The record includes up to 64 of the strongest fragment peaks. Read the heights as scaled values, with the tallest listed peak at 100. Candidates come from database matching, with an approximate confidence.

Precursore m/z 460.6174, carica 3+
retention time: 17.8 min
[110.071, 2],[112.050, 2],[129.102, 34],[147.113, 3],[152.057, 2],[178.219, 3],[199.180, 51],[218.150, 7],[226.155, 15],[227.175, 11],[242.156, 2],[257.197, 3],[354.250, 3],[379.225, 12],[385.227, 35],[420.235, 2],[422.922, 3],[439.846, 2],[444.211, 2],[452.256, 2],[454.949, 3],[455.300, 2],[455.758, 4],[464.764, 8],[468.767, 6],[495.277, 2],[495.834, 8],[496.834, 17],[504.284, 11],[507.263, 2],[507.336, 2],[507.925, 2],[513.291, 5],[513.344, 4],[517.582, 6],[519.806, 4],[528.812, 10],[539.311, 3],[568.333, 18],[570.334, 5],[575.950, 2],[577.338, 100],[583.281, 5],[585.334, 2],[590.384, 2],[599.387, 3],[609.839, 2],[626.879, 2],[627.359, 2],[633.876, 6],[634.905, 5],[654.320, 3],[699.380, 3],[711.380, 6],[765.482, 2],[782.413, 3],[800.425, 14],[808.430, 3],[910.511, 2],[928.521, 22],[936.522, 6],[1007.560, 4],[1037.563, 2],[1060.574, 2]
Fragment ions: [(147.113, "y1 +K"), (218.150, "y2 +A"), (242.156, "y4^2 +HK"), (570.334, "y5 +S"), (699.380, "y6 +E"), (800.425, "y7 +T"), (928.521, "y8 +K"), (464.764, "y8^2"), (528.812, "y9^2 +K"), (577.338, "y10^2 +P"), (385.227, "y10^3"), (633.876, "y11^2 +L"), (422.922, "y11^3"), (227.175, "b2 +LL"), (129.102, "y1-18"), (782.413, "y7-18"), (910.511, "y8-18"), (455.758, "y8-18^2"), (519.806, "y9-18^2"), (568.333, "y10-18^2"), (199.180, "a2"), (226.155, "int PK"), (257.197, "int KK"), (354.250, "int PKK"), (455.300, "int PKKT"), (110.071, "imm H")]
Plausible peptides: {"LLPKKTESHKAK": 0.99}
Mods: none; Chemical formula: C62H110N18O17; Explained intensity: 71%; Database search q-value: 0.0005; From protein: Histone H2A type 2-C (H2AC20, Q16777); Protein positions: 116-127; Residues whose order the peaks leave open: H9-K10

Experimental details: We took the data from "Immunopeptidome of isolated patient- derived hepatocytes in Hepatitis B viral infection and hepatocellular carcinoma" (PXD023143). The sample was taken from Homo sapiens. Sample conditions: extract: HLA-I bound peptides (immunoprecipitation). Protease digestion: not performed. Acquired on Orbitrap Fusion Lumos with HCD.